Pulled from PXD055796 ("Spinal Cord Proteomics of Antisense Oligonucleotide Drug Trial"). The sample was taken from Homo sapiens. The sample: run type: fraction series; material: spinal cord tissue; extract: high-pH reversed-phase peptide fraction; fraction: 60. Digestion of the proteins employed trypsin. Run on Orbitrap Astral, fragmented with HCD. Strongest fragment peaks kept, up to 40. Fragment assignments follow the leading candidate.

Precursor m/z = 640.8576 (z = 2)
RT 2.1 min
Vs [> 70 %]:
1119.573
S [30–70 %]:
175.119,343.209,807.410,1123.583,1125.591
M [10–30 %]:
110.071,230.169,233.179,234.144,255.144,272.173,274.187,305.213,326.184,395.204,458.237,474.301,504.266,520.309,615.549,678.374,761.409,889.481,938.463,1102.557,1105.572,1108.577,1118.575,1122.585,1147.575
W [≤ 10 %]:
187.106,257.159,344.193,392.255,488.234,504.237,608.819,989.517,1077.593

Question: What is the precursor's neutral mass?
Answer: Multiplying (m/z − 1.00728) by 2 gives a neutral mass of 1279.701 Da.

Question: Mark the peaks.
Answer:
y1: 175.119
b6: 807.410
y3-18: 343.209
y4: 474.301
tag ion: 305.213
y7: 761.409
y2: 274.187
y9: 889.481
b5: 678.374
b3: 520.309
b8-18: 989.517
y3-17: 344.193
y2-17: 257.159

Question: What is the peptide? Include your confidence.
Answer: (+304.21)-SGAGTELSVR 0.99

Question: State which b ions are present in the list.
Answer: b3, b5 and b6.

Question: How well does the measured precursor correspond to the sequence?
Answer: Using the theoretical m/z of 640.8601, one obtains an error of -3.9 ppm.

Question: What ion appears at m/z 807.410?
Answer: Identity of m/z 807.410: b6 - the first 6 residues (SGAGTE), charge 1+.